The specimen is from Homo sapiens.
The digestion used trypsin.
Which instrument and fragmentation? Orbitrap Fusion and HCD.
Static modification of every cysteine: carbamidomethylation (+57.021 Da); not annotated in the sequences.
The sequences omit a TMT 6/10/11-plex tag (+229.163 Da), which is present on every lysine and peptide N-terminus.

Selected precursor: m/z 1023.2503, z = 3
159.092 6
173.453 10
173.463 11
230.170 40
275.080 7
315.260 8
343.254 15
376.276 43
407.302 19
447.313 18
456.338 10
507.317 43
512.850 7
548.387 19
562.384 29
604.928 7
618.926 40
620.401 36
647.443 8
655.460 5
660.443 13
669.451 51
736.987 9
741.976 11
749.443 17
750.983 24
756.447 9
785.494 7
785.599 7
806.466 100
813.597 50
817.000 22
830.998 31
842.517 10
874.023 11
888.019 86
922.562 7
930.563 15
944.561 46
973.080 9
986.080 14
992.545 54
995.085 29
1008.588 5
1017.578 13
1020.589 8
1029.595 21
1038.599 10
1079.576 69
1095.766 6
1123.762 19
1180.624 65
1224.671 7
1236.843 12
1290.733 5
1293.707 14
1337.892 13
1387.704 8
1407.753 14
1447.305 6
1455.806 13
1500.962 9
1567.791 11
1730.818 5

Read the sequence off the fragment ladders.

The precursor's neutral mass is 3066.729 Da, given m/z 1023.2503 and charge 3+.

With water plus a proton (19.018) as the starting point, the y ladder from the C-terminus reads:
y1 376.276: +357.258 = K(+229.16)
y2 507.317: +131.041 = M
y3 620.401: +113.084 = L/I
y4 749.443: +129.042 = E
y5 806.466: +57.023 = G
y6 992.545: +186.079 = W
y7 1079.576: +87.031 = S
y8 1180.624: +101.048 = T
y9 1293.707: +113.083 = L/I
y10 1407.753: +114.046 = N
y11 1567.791: +160.038 = C(+57.02)
Delta (MH+ - last y): 1499.95 = a gap of unknown composition

We read the b series from the N-terminus, starting from a proton (1.007):
b1 343.254: +342.247 = L/I with the terminal +229.16
b2 456.338: +113.084 = L/I
b3 813.597: +357.259 = K(+229.16)
b? 1123.762: +310.165 = a gap of unknown composition
b? 1236.843: +113.081 = L/I
b? 1337.892: +101.049 = T
b? 1500.962: +163.070 = Y

Combined: LLK[310.165]LTYCNLTSWGELMK. These steps give only the mass of each gap. I and L are not distinguished.

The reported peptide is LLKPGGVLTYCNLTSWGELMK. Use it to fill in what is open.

The gap of 310.165 is PGGV, calculated 310.164.
The peptide's calculated mass is 3066.722 Da.

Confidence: 99%
What each peak is: y5 806.466, b12^2 888.019, y7 1079.576, y8 1180.624, y6 992.545, b9^2 669.451, b3 813.597, b13^2 944.561, y2 507.317, y1 376.276, b8^2 618.926, tag ion 230.170, y3 620.401, b11^2 830.998, b14^2 995.085, b7^2 562.384, b10^2 750.983, b15-18^2 1029.595, b7 1123.762, b3^2 407.302, b4-17^2 447.313, y4 749.443, b1 343.254, y9 1293.707, b14-18^2 986.080, y10 1407.753, p-17^3 1017.578, b9-18^2 660.443, b9 1337.892, b8 1236.843, b10-18^2 741.976, y11 1567.791, b2 456.338, b15^2 1038.599, b10 1500.962, a1 315.260, b6^2 512.850, b18^2 1224.671, a3 785.599, internal-CN 275.080, immonium W 159.092, a7 1095.766